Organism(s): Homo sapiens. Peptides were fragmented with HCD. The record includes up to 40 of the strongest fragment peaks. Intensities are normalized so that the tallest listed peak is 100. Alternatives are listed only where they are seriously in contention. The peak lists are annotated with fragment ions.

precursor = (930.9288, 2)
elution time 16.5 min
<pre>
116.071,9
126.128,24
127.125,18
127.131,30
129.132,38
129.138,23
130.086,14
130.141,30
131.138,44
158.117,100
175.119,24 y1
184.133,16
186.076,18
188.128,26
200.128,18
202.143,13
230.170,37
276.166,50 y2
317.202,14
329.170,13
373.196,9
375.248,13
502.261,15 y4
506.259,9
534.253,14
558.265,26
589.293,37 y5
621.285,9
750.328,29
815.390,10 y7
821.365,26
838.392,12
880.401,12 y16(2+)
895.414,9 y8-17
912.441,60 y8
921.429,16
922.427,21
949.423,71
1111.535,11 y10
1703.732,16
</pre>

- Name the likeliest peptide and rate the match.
  TKSGC[Carbamidomethyl]SEAQPPESPETR
Chance of being right: 90%